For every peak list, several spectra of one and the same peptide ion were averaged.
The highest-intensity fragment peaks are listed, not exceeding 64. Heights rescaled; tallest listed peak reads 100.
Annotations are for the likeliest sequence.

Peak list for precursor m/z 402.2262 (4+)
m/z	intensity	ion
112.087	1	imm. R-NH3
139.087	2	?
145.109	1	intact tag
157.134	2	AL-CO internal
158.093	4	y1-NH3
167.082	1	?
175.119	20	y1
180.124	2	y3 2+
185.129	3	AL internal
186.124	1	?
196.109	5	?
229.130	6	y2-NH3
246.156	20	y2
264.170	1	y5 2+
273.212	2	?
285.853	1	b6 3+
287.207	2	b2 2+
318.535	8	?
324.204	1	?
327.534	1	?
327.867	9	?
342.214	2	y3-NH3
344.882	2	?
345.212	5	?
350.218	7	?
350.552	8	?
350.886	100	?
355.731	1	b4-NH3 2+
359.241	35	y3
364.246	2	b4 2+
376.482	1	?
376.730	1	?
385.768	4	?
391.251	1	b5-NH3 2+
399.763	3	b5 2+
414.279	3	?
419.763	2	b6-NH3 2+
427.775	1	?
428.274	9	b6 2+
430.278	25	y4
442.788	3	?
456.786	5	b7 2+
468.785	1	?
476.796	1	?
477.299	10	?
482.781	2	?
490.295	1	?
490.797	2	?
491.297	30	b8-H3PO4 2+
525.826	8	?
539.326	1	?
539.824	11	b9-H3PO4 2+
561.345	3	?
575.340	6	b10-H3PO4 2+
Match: [iTRAQ4plex]-RK[iTRAQ4plex]PGAGGS[Phospho]PALAR (secure, 99%)
Intensity explained: 50%; Bonds covered: 10 of 12; Residues the ladder does not order: R1-K2, P3-G4

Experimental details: Derived from Mus musculus. Fragmented by HCD.